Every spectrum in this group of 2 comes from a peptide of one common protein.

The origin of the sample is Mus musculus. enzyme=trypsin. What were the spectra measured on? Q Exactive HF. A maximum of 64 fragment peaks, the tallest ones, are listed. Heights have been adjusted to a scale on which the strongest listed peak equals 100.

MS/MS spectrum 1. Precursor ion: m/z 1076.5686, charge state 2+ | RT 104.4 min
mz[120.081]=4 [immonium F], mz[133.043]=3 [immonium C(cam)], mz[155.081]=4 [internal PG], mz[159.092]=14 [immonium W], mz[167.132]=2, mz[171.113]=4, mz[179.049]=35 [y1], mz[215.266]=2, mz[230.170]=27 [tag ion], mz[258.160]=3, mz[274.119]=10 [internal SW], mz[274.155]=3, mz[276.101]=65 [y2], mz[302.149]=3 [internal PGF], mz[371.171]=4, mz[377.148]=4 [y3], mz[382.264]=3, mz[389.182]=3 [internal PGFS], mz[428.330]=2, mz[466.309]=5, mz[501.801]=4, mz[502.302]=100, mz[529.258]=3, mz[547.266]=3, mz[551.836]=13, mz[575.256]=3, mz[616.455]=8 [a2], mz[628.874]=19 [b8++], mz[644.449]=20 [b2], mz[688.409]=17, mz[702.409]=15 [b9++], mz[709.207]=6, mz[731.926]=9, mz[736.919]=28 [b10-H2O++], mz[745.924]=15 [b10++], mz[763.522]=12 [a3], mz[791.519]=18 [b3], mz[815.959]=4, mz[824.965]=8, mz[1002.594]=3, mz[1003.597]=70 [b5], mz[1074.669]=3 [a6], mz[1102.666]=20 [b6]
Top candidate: [TMT6plex]-GK[TMT6plex]FPDVPGFSWVTPC[Carbamidomethyl]
Reliability: 0.99
Runners-up: none

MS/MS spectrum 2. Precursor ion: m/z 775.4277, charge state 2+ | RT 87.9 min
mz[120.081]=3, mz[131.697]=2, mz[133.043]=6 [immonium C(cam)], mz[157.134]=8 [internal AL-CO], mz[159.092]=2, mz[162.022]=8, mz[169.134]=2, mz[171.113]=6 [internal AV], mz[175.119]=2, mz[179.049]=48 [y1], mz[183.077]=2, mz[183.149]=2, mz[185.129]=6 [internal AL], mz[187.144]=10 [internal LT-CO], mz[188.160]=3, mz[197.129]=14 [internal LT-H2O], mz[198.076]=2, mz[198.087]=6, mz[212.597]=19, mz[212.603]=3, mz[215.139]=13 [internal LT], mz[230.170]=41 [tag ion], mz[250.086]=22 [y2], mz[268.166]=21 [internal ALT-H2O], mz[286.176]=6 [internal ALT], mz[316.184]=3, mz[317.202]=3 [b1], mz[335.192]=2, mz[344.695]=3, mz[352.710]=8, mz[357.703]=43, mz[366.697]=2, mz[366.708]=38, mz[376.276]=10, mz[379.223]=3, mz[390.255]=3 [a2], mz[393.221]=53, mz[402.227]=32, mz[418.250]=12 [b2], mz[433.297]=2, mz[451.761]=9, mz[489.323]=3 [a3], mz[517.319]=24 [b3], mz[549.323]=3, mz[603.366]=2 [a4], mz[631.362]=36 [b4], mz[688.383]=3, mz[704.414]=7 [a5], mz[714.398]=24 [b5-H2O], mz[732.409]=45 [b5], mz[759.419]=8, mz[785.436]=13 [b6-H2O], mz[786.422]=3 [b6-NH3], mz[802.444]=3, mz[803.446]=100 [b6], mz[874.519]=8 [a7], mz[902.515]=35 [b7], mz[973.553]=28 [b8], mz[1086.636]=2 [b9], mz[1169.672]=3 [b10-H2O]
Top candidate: [TMT6plex]-STVNTAVALTLAC[Carbamidomethyl]
Reliability: 0.99
Runners-up: none

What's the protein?
Arginase-1 (Arg1, Q61176).

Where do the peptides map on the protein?
GKFPDVPGFSWVTPC (154-168), STVNTAVALTLAC (291-303).

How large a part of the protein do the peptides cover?
Residue count: 28 covered of 323 total (9%).